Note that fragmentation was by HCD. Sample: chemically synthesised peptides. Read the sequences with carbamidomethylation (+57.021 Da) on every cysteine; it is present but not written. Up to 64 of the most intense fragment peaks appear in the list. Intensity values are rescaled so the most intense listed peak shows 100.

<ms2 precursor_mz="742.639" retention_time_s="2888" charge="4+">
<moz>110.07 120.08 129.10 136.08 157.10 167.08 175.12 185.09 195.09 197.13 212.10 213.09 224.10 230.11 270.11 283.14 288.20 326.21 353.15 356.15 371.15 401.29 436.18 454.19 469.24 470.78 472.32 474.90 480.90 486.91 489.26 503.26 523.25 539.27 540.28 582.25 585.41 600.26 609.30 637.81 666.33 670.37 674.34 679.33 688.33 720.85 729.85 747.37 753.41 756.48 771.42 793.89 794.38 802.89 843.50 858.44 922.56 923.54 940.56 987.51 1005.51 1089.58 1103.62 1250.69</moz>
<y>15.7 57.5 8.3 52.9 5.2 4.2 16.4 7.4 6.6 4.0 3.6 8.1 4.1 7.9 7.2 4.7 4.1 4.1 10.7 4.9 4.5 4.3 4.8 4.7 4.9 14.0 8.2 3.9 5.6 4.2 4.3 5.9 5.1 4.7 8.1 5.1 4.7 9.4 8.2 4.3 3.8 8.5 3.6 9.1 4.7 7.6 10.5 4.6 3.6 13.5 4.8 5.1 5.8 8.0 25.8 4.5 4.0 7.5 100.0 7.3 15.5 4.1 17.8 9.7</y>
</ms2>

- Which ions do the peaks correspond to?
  {"110.07": "imm(H)", "120.08": "imm(F)", "136.08": "imm(Y)", "157.10": "internal-PS-CO", "167.08": "internal-PS-H2O", "175.12": "y1", "185.09": "internal-PS", "195.09": "b2", "212.10": "internal-TQ-H2O", "213.09": "internal-PD", "230.11": "internal-TQ", "270.11": "internal-PDG", "288.20": "y2", "371.15": "internal-PDGT", "401.29": "y3", "469.24": "internal-PSGNL", "470.78": "y9²⁺", "472.32": "y4", "503.26": "b9²⁺", "539.27": "b5-H2O", "540.28": "internal-PSGNLA", "585.41": "y5", "600.26": "internal-PDGTTQ", "609.30": "b11²⁺", "637.81": "b12²⁺", "670.37": "b6", "679.33": "b13-H2O²⁺", "688.33": "b13²⁺", "729.85": "b14-H2O²⁺", "756.48": "y7", "771.42": "b7", "793.89": "b15-H2O²⁺", "794.38": "b15-NH3²⁺", "802.89": "b15²⁺", "843.50": "y8", "858.44": "b8", "923.54": "y9-NH3", "940.56": "y9", "987.51": "b9-H2O", "1005.51": "b9", "1103.62": "y10", "1250.69": "y11"}

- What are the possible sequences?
  HGSKFLTSFPDGTTQIFYPSGNLAIIR
Confidence: 99%

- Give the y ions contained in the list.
  y1, y2, y3, y4, y5, y7, y8, y9, y10 and y11.

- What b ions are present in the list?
  b2, b6, b7, b8, b9, b11, b12, b13 and b15.